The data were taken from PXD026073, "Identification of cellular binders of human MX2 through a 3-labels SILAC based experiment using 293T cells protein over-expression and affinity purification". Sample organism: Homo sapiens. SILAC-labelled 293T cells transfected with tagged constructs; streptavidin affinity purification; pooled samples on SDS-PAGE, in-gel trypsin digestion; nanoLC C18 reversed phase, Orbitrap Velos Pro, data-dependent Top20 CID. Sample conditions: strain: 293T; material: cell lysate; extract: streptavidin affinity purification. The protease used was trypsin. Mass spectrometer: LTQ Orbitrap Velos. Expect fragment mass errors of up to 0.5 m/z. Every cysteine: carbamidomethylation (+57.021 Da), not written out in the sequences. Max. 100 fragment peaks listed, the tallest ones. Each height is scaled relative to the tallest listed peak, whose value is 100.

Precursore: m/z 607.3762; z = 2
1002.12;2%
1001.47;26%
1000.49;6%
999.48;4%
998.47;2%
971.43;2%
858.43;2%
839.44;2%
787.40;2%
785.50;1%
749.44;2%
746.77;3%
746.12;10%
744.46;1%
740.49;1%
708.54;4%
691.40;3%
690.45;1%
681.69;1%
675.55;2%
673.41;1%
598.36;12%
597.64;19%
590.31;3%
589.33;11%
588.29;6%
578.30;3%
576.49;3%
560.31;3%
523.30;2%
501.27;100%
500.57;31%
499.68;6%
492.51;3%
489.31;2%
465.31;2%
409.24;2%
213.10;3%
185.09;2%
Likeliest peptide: IVPNVLLEQGK[Label:2H(4)]
P(correct): 75%
Close rivals: -
Precursor neutral mass: 1212.738 Da
Annotation:
578.30: y5
691.40: y6
1001.47: y9
501.27: y9^2
213.10: b2
523.30: b5
749.44: b7
560.31: y5-18
673.41: y6-18
185.09: a2
598.36: prec-18^2